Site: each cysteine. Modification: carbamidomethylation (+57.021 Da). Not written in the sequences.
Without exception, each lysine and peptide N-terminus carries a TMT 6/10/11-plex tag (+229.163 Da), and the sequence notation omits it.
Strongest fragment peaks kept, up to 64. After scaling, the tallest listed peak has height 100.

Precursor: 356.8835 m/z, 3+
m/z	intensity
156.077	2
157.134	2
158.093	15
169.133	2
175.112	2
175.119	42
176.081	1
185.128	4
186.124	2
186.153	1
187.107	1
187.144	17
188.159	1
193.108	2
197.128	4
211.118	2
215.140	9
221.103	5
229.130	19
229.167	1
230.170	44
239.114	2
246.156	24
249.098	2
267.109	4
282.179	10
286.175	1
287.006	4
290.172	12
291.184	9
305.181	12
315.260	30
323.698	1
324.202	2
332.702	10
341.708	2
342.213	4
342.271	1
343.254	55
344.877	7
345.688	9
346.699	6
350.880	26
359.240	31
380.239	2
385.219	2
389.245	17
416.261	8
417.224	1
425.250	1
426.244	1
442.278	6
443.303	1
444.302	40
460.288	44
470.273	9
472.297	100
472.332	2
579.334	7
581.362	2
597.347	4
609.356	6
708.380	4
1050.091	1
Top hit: LEHTLAR
Confidence: 0.99
Could also be: n/a
Monoisotopic mass: 1067.6290 Da
Backbone bonds with an ion: 6 of 6
Taxon: Homo sapiens
Marked peaks: 472.297 (b2); 343.254 (b1); 460.288 (y4); 230.170 (cleaved tag); 175.119 (y1); 444.302 (a2); 359.240 (y3); 315.260 (a1); 350.880 (parent-H2O+++); 246.156 (y2); 229.130 (y2-NH3); 187.144 (internal TL-CO); 158.093 (y1-NH3); 290.172 (y5-H2O++); 305.181 (b3++); 215.140 (internal TL); 579.334 (y5-H2O); 442.278 (y4-H2O); 609.356 (b3); 346.699 (b4-H2O++); 221.103 (internal HT-H2O); 267.109 (internal EH); 342.213 (y3-NH3); 185.128 (internal LA); 597.347 (y5); 708.380 (y6-H2O); 197.128 (internal TL-H2O); 157.134 (internal LA-CO); 581.362 (a3); 239.114 (internal HT); 211.118 (internal HT-CO); 249.098 (internal EH-H2O); 286.175 (internal TLA)

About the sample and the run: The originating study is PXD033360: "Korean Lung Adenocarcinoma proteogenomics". Sample species: Homo sapiens. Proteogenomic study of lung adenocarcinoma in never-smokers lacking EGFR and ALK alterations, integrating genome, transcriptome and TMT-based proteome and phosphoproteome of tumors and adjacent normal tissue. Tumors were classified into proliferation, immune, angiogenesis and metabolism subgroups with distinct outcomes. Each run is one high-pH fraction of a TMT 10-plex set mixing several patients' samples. enzyme=trypsin. Spectra from Q Exactive, fragmentation method HCD.